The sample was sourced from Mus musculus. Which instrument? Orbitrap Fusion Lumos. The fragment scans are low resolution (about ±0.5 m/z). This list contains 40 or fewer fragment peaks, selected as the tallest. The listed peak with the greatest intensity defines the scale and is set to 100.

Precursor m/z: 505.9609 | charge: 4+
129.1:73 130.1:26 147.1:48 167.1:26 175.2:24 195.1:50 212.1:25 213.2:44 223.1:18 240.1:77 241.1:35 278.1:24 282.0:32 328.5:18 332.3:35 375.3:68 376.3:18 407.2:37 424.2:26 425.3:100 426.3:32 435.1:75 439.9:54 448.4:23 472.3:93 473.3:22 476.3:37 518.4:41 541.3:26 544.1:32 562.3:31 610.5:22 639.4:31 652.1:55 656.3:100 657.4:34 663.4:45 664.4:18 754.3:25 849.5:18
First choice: EEQTDTS[Phospho]DGESVTHHIR
Probability: 60%
Could also be: EEQTDT[Phospho]SDGESVTHHIR (20%); EEQT[Phospho]DTSDGESVTHHIR (20%)
Positional isomers that this scan does not fully resolve.
Protein: Guanine nucleotide-binding protein-like 1 (Gnl1, P36916)
Taxon: Mus musculus
Peaks accounted for (top candidate):
425.3 y3
663.4 y5
518.4 y9 2+
332.3 y5 2+
426.3 y3 isotope
562.3 y4
175.2 y1
610.5 y11-H3PO4 2+ or b16-H2O 3+
849.5 y7
664.4 y5 isotope